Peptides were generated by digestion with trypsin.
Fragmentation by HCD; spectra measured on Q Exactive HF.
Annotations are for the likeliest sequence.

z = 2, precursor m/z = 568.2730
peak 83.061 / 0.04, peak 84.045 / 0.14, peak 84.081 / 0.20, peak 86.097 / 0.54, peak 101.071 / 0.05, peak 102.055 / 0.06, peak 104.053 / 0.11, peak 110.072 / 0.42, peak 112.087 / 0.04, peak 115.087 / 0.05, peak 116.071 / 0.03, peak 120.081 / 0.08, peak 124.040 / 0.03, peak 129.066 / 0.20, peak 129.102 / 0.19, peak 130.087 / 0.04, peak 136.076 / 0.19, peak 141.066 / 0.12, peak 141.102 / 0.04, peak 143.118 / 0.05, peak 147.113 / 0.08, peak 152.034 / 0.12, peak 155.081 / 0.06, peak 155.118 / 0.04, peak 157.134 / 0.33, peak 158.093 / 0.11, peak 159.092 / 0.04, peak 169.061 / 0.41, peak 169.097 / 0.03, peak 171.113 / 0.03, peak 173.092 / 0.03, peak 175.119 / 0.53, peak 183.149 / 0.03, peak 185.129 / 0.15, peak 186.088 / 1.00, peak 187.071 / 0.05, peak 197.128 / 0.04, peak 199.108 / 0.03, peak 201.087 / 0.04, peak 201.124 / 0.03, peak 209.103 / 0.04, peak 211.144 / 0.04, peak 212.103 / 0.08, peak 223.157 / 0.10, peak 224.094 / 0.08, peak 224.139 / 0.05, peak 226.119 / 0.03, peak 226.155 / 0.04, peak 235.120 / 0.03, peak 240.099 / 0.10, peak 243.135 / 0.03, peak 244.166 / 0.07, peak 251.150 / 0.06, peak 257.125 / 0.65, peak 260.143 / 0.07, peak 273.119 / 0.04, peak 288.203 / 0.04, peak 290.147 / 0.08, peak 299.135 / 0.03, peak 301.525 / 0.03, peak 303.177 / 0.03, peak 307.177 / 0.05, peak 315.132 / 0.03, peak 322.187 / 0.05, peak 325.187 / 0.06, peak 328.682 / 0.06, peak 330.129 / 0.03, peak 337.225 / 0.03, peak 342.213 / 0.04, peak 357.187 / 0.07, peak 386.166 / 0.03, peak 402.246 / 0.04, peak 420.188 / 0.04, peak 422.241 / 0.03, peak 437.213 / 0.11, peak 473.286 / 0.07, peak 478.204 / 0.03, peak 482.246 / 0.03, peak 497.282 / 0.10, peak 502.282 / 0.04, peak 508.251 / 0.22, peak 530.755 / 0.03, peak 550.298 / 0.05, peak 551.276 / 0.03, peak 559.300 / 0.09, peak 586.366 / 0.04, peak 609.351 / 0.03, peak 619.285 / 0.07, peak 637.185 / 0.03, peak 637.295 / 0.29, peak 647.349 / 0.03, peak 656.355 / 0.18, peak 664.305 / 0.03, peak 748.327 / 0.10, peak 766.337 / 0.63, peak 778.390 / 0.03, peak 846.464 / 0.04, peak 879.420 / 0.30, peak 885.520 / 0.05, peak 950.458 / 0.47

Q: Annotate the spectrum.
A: 175.119 [y1] | 290.147 [y2] | 437.213 [y3] | 508.251 [y4] | 637.295 [y5] | 766.337 [y6] | 879.420 [y7] | 950.458 [y8] | 186.088 [b2] | 257.125 [b3] | 273.119 [y2-17] | 420.188 [y3-17] | 619.285 [y5-18] | 748.327 [y6-18] | 530.755 [y9-18^2] | 169.061 [b2-17] | 240.099 [b3-17] | 158.093 [a2] | 157.134 [AI-28 internal] | 173.092 [EA-28 internal] | 185.129 [AI internal] | 201.087 [EA internal] | 243.135 [IE internal] | 330.129 [EEA internal] | 84.045 [imm. E-18] | 86.097 [imm. L/I] | 101.071 [imm. Q] | 102.055 [imm. E] | 112.087 [imm. R-17] | 120.081 [imm. F]

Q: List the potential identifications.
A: GQAIEEAFDR - almost certain

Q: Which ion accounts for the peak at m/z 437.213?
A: The peak at m/z 437.213 is y3: the last 3 residues (FDR), charge 1+.